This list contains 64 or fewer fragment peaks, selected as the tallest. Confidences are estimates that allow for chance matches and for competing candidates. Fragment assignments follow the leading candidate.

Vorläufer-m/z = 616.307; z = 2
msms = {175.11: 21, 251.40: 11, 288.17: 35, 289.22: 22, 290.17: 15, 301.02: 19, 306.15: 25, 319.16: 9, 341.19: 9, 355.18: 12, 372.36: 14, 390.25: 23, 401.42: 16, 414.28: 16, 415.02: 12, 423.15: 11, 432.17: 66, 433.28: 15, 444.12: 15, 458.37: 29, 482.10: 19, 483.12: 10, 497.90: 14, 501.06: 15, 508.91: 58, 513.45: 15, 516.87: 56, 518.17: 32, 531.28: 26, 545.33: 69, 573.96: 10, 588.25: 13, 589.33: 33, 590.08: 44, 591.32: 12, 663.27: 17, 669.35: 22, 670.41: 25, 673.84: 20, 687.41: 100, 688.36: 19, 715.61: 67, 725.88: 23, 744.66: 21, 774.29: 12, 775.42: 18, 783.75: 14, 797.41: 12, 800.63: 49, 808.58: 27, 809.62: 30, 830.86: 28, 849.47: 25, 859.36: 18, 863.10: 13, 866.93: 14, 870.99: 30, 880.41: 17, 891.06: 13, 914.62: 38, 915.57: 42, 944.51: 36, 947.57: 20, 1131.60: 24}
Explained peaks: 175.11: y1, 288.17: y2, 401.42: y3, 414.28: b4-H2O, 432.17: b4, 433.28: b4 isotope, 458.37: y4, 545.33: b5, 573.96: y10 2+, 670.41: y6-NH3, 687.41: y6, 688.36: y6 isotope, 774.29: b7, 800.63: y7, 914.62: y8, 944.51: b9
Proposed sequence: (+27.99)-GMTNINDGLLR 90%
Modified residues: formylation on the N-terminus
Formula: C50H86N16O18S
Bonds covered: 8 of 10

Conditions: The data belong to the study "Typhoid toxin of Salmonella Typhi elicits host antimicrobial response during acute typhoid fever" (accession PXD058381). Sample origin: Homo sapiens. Recorded for this sample: material: blood plasma, immunodepleted of 14 abundant proteins. Peptides were produced with trypsin as the protease. Instrument and fragmentation method: LTQ Orbitrap Elite, CID. Expect fragment mass errors of up to 0.5 m/z.